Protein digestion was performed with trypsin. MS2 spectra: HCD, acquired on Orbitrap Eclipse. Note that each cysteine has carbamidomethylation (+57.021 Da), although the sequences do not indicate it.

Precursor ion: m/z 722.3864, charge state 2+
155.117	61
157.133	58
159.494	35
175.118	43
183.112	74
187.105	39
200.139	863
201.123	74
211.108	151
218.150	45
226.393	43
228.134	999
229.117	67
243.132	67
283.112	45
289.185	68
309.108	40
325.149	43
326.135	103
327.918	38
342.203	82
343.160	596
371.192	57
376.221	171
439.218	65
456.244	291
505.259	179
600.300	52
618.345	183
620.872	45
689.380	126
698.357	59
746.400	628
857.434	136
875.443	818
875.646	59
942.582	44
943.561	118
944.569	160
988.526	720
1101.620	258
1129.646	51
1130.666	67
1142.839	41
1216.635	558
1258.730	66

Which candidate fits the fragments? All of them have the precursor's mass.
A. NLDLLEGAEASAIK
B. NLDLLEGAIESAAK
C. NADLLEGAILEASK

Answer: B
Tally of matched b and y ions: 10 for A, 14 for B and 0 for C.

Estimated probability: 0.99
Fragment assignments:
- y2+, 218.150
- y3+, 289.185
- y4+, 376.221
- y5+, 505.259
- y6+, 618.345
- y7+, 689.380
- y8+, 746.400
- y9+, 875.443
- y10+, 988.526
- y11+, 1101.620
- y12+, 1216.635
- b2+, 228.134
- b3+, 343.160
- b4+, 456.244
- y2-NH3+, 201.123
- y9-H2O+, 857.434
- b2-NH3+, 211.108
- b3-H2O+, 325.149
- b3-NH3+, 326.135
- b4-NH3+, 439.218
- a2+, 200.139
- int(LD), 229.117
- int(LE), 243.132
- int(LDL), 342.203
- int(LEGA), 371.192